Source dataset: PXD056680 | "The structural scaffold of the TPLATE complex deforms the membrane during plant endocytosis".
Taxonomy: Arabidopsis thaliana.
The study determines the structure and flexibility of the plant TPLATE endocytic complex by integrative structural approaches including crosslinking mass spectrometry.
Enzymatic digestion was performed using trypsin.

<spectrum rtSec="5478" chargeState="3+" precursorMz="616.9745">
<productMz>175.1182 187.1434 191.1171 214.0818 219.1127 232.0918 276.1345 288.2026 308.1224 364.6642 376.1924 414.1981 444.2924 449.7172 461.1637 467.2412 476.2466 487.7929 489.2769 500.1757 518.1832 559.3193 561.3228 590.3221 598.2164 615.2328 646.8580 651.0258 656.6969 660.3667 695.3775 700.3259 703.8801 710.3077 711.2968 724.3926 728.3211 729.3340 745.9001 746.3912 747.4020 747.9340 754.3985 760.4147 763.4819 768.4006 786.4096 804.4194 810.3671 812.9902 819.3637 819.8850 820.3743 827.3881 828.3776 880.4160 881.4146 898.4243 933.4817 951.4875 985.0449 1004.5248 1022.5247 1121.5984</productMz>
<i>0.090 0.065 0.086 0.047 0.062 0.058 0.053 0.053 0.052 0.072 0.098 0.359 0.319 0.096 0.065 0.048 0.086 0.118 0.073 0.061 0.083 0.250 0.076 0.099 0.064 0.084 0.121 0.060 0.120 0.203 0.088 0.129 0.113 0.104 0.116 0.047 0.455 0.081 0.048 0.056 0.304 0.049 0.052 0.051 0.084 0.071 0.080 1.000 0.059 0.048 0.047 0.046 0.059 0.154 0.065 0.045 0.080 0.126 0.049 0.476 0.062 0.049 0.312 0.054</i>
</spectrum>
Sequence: SSGGD[Carbamidomethyl]GPLVAFGSTDGVIR - weak, 60%; or [Carbamidomethyl]-SSGGDGPLVAFGSTDGVIR - very weak, 10%
The doubt is over which residue is modified.
Neutral mass: 1847.902 Da
Annotation for the leading candidate: y1 at 175.1182, int(AF-CO) at 191.1171, b3-H2O at 214.0818, int(AF) at 219.1127, b3 at 232.0918, int(AFG) at 276.1345, y2 at 288.2026, y4 at 444.2924, b5 at 461.1637, y9-H2O 2+ at 467.2412, y9 2+ at 476.2466, b6-H2O at 500.1757, b6 at 518.1832, y5 at 559.3193, b7 at 615.2328, y6 at 660.3667, a8 at 700.3259, b8-H2O at 710.3077, b8 at 728.3211, y7 at 747.4020, y8-H2O at 786.4096, y8 at 804.4194, b9 at 827.3881, b10-H2O at 880.4160, b10 at 898.4243, y9-H2O at 933.4817, y9 at 951.4875, y10 at 1022.5247, y11 at 1121.5984